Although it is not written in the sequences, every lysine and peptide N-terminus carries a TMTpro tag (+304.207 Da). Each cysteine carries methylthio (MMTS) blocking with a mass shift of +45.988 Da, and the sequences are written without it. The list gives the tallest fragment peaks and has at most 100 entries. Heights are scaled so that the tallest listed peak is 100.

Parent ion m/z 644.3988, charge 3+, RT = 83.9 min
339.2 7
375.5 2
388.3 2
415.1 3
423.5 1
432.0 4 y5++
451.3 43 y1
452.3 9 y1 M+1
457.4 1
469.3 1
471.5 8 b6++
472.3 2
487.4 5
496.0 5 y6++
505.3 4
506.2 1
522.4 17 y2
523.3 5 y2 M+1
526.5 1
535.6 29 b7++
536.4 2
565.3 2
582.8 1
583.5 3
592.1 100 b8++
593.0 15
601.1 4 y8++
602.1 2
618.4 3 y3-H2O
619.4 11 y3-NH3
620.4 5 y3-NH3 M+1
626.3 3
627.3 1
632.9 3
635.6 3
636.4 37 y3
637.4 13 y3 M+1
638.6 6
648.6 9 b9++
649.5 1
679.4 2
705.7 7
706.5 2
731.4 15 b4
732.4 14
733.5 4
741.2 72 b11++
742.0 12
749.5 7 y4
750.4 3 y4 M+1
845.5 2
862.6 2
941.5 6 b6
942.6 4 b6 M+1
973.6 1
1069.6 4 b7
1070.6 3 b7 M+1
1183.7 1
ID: SLPEPIQLLNAK
ID confidence: 0.99
Modified residues: only the fixed ones
Calculated mass: 1930.1748 Da
Explained intensity: 78%
Backbone bonds with an ion: 7 of 11
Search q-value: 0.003
Taxon: Escherichia coli
Peptide ends: one end was not made by the enzyme
Order taken from the database: S1-E4, P5-I6

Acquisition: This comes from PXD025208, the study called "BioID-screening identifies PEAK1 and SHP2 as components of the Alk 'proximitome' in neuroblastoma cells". Sample source (organism): Homo sapiens. Sample details: strain: neuroblastoma cell line expressing inducible ALK-BirA*; material: cells; extract: streptavidin pull-down of biotinylated proteins. Cleavage enzyme: trypsin. Which instrument and fragmentation? Orbitrap Fusion Lumos and CID. Fragment m/z values are accurate only to about 0.5.